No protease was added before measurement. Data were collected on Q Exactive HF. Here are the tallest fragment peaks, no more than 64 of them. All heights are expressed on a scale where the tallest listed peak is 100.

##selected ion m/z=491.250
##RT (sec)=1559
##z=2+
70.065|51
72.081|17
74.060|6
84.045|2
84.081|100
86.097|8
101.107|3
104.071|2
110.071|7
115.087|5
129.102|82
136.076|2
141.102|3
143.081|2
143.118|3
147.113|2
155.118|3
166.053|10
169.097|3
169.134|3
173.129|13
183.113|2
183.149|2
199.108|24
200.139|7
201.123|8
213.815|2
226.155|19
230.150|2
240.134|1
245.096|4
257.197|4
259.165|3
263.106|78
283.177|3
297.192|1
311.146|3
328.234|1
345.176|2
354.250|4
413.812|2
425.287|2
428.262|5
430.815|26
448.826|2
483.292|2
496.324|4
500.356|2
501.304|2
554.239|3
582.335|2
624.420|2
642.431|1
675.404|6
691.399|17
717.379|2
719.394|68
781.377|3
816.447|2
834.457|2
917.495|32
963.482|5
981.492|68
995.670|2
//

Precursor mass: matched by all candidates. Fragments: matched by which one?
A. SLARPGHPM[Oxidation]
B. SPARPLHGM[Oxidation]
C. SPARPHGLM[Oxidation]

Option A: SLARPGHPM[Oxidation].

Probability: 99%
What each peak is:
70.065 P immonium
86.097 L/I immonium
110.071 H immonium
166.053 y1
173.129 a2
183.113 b2-H2O
199.108 y2-CH4SO
201.123 b2
245.096 y2-H2O
263.106 y2
428.262 b4
554.239 y5
582.335 b6
691.399 a7
717.379 y7-CH4SO
719.394 b7
781.377 y7
816.447 b8
981.492 prec